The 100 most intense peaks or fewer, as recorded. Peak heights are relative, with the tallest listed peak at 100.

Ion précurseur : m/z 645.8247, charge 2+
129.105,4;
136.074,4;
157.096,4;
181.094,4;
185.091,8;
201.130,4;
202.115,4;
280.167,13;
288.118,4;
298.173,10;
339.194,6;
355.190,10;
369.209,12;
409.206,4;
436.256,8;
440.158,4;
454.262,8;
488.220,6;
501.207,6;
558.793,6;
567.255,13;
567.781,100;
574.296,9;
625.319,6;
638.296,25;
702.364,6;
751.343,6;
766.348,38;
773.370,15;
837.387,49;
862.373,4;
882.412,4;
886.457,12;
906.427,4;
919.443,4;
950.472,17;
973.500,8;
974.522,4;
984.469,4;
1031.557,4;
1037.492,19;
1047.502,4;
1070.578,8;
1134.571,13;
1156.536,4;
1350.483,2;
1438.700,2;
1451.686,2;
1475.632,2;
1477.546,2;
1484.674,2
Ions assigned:
- y5, 567.255
- y6, 638.296
- y7, 766.348
- y8, 837.387
- y9, 950.472
- y10, 1037.492
- y11, 1134.571
- y11^2, 567.781
- b2, 157.096
- b5, 454.262
- y6-CH4SO, 574.296
- y10-CH4SO, 973.500
- b5-H2O, 436.256
- a2, 129.105
- PS internal, 185.091
- PSL-H2O internal, 280.167
- PSL internal, 298.173
Possible sequences: {"GVPSLAQASM(ox)TGR": "99%"}
Formula: C52H91N17O19S
Precursor mass error: -3.8 ppm
Stretches of unproven order: G1-V2, S9-R13

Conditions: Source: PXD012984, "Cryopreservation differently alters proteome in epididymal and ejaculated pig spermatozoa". Sampled organism(s): Sus scrofa domesticus. Sperm pellets extracted in urea/thiourea/CHAPS buffer, cleaned by 1D SDS-PAGE, in-gel trypsin digestion; nanoLC C18 180 min gradient on TripleTOF 5600, data-dependent acquisition for the spectral library and SWATH for quantification. Cleaved with trypsin. Instrument: TripleTOF 5600.